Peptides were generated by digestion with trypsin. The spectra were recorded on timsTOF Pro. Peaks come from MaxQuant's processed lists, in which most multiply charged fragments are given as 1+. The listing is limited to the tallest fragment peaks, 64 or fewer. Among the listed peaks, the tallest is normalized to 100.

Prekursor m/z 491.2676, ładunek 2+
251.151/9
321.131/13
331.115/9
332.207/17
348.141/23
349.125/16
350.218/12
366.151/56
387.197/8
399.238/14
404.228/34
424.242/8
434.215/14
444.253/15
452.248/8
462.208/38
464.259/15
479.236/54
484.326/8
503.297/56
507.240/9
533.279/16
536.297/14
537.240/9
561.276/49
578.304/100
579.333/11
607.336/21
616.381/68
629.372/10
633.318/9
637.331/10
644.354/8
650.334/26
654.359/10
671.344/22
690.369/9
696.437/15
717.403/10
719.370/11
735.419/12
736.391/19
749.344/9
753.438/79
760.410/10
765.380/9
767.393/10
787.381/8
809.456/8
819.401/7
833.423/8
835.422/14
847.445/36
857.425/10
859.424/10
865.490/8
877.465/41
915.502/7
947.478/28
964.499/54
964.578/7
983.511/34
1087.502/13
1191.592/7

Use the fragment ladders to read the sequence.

Charge 2+ and m/z 491.2676 put the neutral mass of the precursor at 980.521 Da.

The y ions, taken from the C-terminus, build up from water plus a proton (19.018):
y(n) 404.228: +385.210 = an open gap
y(n) 503.297: +99.069 = V
y(n) 616.381: +113.084 = L/I
y(n) 753.438: +137.057 = H
Intact peptide (MH+) less the final y ion: 228.09 = a gap that may be M + P, or N + N (this step gives no order)

Stepping through the b ions from the N-terminus, beginning from a proton (1.007):
b(n) 366.151: +365.144 = an open gap
b(n) 479.236: +113.085 = L/I
b(n) 578.304: +99.068 = V
b(n) 835.422: +257.118 = a gap that may be A + W, or E + K, or E + Q (this step gives no order)
How far from the last b ion to MH+ minus water? 128.10 = K

Together the steps give {228.09}HLV{257.118}K, with each open stretch written as its mass. Mass does not tell L from I, so L stands for either.

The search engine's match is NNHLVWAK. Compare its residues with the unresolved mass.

228.09 = NN (calculated 228.086)
257.118 = WA (calculated 257.116)
The whole peptide comes to 980.519 Da, against 980.521 measured.

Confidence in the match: confident, 99%
Marked peaks: 404.228 (y3), 503.297 (y4), 616.381 (y5), 753.438 (y6), 366.151 (b3), 479.236 (b4), 578.304 (b5), 835.422 (b7), 387.197 (y3-NH3), 348.141 (b3-H2O), 349.125 (b3-NH3), 462.208 (b4-NH3), 561.276 (b5-NH3), 251.151 (int(HL)), 350.218 (int(HLV)), 399.238 (int(LVW)), 464.259 (int(NHLV)), 536.297 (int(HLVW))